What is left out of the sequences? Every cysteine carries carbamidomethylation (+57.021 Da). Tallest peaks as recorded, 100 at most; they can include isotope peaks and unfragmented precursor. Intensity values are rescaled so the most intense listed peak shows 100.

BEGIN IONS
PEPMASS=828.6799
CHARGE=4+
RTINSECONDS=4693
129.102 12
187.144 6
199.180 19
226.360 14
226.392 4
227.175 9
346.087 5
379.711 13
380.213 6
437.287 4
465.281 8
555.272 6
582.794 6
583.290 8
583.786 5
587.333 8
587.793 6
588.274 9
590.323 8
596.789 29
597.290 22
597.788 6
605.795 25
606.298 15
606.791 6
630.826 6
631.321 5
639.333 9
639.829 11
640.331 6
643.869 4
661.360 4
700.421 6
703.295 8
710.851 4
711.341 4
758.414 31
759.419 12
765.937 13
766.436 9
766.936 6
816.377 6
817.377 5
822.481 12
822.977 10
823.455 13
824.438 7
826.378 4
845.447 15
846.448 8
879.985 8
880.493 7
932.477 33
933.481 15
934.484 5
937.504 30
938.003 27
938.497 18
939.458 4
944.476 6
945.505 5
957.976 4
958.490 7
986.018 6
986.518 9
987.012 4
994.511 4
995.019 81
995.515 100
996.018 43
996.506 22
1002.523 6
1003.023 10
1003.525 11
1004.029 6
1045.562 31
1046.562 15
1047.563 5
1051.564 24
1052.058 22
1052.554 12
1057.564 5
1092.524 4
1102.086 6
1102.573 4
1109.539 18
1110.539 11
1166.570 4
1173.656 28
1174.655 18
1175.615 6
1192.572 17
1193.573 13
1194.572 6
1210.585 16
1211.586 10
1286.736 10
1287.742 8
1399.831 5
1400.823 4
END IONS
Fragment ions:
m/z 199.18: a2
m/z 227.18: b2
m/z 346.09: int. DN[Deamidated]D
m/z 379.71: y7++
m/z 380.21: y7++ isotope
m/z 437.29: a4
m/z 465.28: b4
m/z 555.27: b10++
m/z 587.33: y11++
m/z 590.32: y5
m/z 596.79: b11-H2O++
m/z 597.29: b11-H2O++ isotope
m/z 597.79: b11-H2O++ 2nd isotope
m/z 605.80: b11++
m/z 606.30: b11++ isotope
m/z 643.87: y12++
m/z 661.36: y6
m/z 700.42: y13++
m/z 710.85: b13-H2O++
m/z 711.34: b13-NH3++
m/z 758.41: y7
m/z 759.42: y7 isotope
m/z 765.94: y14++
m/z 766.44: y14++ isotope
m/z 766.94: y14++ 2nd isotope
m/z 822.48: y15++
m/z 822.98: y15++ isotope
m/z 845.45: y8
m/z 846.45: y8 isotope
m/z 879.99: y16++
m/z 880.49: y16++ isotope
m/z 932.48: y9
m/z 933.48: y9 isotope
m/z 934.48: y9 2nd isotope
m/z 937.50: y17++
m/z 938.00: y17++ isotope
m/z 938.50: y17++ 2nd isotope
m/z 986.02: y18-H2O++
m/z 986.52: y18-H2O++ isotope
m/z 987.01: y18-H2O++ 2nd isotope
m/z 995.02: y18++
m/z 995.52: y18++ isotope
m/z 996.02: y18++ 2nd isotope
m/z 1045.56: y10
m/z 1046.56: y10 isotope
m/z 1047.56: y10 2nd isotope
m/z 1051.56: y19++
m/z 1052.06: y19++ isotope
m/z 1052.55: y19++ 2nd isotope
m/z 1102.09: y20++
m/z 1109.54: b10
m/z 1110.54: b10 isotope
m/z 1173.66: y11
m/z 1174.66: y11 isotope
m/z 1192.57: b11-H2O
m/z 1193.57: b11-H2O isotope
m/z 1194.57: b11-H2O 2nd isotope
m/z 1210.59: b11
m/z 1211.59: b11 isotope
m/z 1286.74: y12
m/z 1287.74: y12 isotope
m/z 1399.83: y13
m/z 1400.82: y13 isotope
Putative IDs:
* IITHPNFN[Deamidated]GNTLDN[Deamidated]DIMLIKLSSPATLNSR | good, 90%
* IITHPNFNGN[Deamidated]TLDN[Deamidated]DIMLIKLSSPATLNSR | speculative, 10%
Calculated monoisotopic mass: 3310.6867 Da
Mass error: +1.1 ppm
Cleavages seen: 18 of 29
From protein: Trypsin (P00761)
Organism: Sus scrofa
Stretches of unproven order: T3-H4, P5-N10, T26-R30

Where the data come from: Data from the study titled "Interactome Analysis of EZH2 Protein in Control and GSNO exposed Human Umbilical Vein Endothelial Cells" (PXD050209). This sample is of Homo sapiens origin. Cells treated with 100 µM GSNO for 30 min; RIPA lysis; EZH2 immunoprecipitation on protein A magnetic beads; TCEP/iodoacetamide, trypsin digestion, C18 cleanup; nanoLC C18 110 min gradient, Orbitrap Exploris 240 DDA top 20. Conditions of this sample: strain: HUVEC; material: endothelial cell lysate; extract: EZH2 immunoprecipitate. Cleavage enzyme: trypsin. Note that the data were acquired on Orbitrap Exploris 240 with HCD fragmentation.